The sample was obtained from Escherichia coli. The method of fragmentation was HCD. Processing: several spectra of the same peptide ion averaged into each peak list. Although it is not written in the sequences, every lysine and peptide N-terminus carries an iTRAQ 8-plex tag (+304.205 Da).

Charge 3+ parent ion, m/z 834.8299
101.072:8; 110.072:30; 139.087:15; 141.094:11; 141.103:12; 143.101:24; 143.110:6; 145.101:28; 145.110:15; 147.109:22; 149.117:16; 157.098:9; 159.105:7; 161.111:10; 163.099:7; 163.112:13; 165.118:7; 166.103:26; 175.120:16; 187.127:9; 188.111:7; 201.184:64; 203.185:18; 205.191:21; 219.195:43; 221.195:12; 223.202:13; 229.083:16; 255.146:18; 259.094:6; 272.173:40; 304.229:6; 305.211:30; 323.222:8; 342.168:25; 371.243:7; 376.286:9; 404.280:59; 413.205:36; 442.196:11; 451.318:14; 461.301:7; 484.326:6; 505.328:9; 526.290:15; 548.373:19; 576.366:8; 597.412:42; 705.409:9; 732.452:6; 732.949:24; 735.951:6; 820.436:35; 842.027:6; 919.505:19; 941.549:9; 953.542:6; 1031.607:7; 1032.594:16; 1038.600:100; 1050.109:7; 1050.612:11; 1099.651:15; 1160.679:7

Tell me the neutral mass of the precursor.
It is 2501.468 Da, since (m/z − 1.00728) × 3 gives that value.

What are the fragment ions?
175.120 y1 +R; 272.173 y2 +P; 371.243 y3 +V; 484.326 y4 +L; 597.412 y5 +I; 941.549 y9; 1038.600 y10 +P; 735.951 y11 2+ +K; 842.027 y13 2+ +VL; 1050.109 y17 2+; 404.280 b1 +V; 505.328 b2 +T; 576.366 b3 +A; 705.409 b4 +E; 820.436 b5 +D; 919.505 b6 +V; 1032.594 b7 +L; 732.949 b8 2+ +K; 953.542 b13 2+; 255.146 y2-NH3; 376.286 a1; 548.373 a3; 442.196 int. PGTAD; 305.211 cleaved tag; 1050.612 y17 2+ 13C

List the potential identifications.
VTAEDVLKPGTADILVPR (prob. 99%)